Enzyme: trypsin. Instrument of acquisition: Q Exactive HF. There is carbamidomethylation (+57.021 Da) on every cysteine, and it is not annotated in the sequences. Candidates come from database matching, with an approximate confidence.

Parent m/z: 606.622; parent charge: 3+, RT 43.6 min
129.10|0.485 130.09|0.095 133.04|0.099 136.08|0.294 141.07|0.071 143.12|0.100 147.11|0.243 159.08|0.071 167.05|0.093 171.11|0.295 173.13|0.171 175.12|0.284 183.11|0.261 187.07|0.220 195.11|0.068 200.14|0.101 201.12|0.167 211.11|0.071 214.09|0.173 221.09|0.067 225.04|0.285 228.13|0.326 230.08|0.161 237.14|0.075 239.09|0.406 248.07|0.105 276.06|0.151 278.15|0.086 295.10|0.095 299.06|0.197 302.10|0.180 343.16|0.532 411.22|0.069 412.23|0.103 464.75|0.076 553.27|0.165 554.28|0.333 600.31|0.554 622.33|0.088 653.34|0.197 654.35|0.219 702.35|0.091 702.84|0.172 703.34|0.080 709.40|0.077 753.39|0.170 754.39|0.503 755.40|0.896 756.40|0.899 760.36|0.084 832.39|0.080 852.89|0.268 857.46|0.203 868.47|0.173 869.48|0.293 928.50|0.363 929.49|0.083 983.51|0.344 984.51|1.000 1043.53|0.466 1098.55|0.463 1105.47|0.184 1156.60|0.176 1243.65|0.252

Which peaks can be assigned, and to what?
y1-H2O = 129.10; y1-NH3 = 130.09; Imm-C(cam) = 133.04; a2 = 143.12; y1 = 147.11; b2 = 171.11; y2 = 278.15; int. GED = 302.10; y8^2 = 464.75; y5 = 600.31; y11^2 = 622.33; y12^2 = 702.35; y15^2 = 852.89; y7 = 857.46; y8 = 928.50; y9 = 1043.53; y10 = 1156.60; y11 = 1243.65

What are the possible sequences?
IGEDCSLDATRPPQMK (firm)

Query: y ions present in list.
y1, y2, y5, y7, y8, y9, y10, y11, y12 and y15.

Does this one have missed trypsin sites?
Zero missed sites.

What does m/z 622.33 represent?
For m/z 622.33, the assignment is y11^2: the last 11 residues (SLDATRPPQMK), charge 2+.

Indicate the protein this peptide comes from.
VWFD domain-containing protein (DPMN_056666, A0A9D4HTT9), residues 815 to 830.